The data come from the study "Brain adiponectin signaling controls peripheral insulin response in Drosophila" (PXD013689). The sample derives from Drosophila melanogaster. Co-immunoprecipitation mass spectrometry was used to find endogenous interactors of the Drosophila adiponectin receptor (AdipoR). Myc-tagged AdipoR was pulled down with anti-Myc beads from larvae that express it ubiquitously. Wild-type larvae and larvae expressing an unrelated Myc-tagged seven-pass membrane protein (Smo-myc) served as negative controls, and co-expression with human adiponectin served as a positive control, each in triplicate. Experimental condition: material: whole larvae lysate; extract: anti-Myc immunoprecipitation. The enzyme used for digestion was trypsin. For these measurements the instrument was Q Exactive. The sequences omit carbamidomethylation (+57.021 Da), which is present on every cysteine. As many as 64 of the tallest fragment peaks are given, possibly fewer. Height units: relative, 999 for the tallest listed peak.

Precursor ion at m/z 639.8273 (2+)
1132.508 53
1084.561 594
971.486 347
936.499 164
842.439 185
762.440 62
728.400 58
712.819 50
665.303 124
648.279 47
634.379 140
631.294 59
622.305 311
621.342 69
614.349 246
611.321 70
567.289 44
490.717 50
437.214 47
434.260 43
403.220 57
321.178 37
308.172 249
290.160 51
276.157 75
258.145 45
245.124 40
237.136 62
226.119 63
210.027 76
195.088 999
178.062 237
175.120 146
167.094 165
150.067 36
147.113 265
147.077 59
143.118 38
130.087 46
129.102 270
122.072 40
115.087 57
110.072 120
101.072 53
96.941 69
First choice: GHLENNPQLEK (prob. 0.99)
Modified residues: none
Precursor error: +2.8 ppm
Share of listed intensity explained: 67%
Backbone bonds with an ion: 8 of 10
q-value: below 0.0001
Source protein: Large ribosomal subunit protein uL10 (RpLP0, P19889)
Organism: Drosophila melanogaster
What each peak is: 147.113: y1+, 276.157: y2+, 614.349: y5+, 728.400: y6+, 842.439: y7+, 971.486: y8+, 1084.561: y9+, 611.321: y10++, 195.088: b2+, 308.172: b3+, 437.214: b4+, 665.303: b6+, 129.102: y1-H2O+, 130.087: y1-NH3+, 258.145: y2-H2O+, 290.160: b3-H2O+, 648.279: b6-NH3+, 167.094: a2+, 226.119: int PQ, 101.072: imm. Q, 110.072: imm. H